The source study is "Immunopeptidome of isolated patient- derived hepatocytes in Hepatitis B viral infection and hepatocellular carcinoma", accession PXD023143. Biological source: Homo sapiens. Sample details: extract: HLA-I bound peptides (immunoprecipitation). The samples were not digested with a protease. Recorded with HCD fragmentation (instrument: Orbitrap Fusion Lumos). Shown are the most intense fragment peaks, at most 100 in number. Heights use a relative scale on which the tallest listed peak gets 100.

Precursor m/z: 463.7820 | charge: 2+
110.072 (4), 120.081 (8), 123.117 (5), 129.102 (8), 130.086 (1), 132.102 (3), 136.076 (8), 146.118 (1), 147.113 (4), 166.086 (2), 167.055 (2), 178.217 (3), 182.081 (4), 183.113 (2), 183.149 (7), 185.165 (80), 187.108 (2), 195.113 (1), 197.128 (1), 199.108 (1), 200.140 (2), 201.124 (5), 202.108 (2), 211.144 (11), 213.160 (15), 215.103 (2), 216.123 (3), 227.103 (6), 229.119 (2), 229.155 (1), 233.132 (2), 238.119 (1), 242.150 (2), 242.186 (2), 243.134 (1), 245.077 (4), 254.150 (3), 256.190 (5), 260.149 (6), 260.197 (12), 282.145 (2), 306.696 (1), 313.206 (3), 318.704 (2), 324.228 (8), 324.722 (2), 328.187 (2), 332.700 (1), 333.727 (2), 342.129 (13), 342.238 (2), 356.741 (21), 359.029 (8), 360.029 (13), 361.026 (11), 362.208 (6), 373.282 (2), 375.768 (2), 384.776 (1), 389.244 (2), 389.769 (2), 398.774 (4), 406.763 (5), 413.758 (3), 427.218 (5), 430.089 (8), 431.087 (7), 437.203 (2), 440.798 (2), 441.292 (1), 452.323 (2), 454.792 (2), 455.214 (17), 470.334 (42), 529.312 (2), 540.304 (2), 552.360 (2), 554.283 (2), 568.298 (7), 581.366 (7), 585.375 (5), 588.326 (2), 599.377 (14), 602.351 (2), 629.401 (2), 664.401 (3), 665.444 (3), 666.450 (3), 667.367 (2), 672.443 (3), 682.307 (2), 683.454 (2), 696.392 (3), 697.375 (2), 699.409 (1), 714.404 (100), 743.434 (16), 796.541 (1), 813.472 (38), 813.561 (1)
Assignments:
mz,ion
714.40,y(6)
185.17,a(2)
470.33,y(4)
813.47,y(7)
455.21,int(DEPL)
213.16,b(2)
599.38,y(5)
342.13,int(DEP)
260.20,y(2)
211.14,int(PL)
129.10,y(1)-18
324.23,int(PLL)
581.37,y(5)-18
183.15,int(PL-28)
227.10,int(EP)
245.08,int(DE)
147.11,y(1)
696.39,y(6)-18
667.37,b(6)
554.28,b(5)
697.38,y(6)-17
215.10,int(VD)
187.11,int(VD-28)
452.32,y(4)-18
242.19,y(2)-18
373.28,y(3)
328.19,b(3)
199.11,int(EP-28)
130.09,y(1)-17
Peptide call: LVDEPLLK [0.99]
Modified residues: none; Share of listed intensity explained: 61%; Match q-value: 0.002